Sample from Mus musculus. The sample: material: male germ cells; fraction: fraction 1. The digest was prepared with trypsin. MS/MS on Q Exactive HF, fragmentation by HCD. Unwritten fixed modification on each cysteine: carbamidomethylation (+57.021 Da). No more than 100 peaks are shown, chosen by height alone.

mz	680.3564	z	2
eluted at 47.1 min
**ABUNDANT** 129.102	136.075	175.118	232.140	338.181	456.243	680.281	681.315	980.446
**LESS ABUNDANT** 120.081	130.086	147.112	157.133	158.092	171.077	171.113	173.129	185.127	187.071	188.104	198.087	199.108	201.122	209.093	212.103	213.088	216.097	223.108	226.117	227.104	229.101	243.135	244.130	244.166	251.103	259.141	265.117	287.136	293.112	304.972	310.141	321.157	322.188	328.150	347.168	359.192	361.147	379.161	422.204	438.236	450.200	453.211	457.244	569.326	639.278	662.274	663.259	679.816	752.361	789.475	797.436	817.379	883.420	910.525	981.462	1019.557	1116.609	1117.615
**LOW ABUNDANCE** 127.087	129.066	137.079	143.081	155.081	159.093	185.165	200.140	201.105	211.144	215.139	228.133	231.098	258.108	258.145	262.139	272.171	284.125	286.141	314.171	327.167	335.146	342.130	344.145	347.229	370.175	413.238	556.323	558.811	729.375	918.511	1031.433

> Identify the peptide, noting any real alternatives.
{"YSQAIEVLPPDK": "secure"}

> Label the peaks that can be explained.
129.102 = y1-H2O | 130.086 = y1-NH3 | 136.075 = Y immonium | 137.079 = Y immonium iso1 | 147.112 = y1 | 223.108 = a2 | 244.130 = y2-H2O | 251.103 = b2 | 262.139 = y2 | 287.136 = int SQA | 310.141 = int PPD | 314.171 = int AIE | 359.192 = y3 | 361.147 = b3-H2O | 379.161 = b3 | 413.238 = int AIEV | 422.204 = a4 | 438.236 = y4-H2O | 450.200 = b4 | 456.243 = y4 | 457.244 = y4 iso1 | 569.326 = y5 | 797.436 = y7 | 910.525 = y8

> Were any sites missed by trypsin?
None present.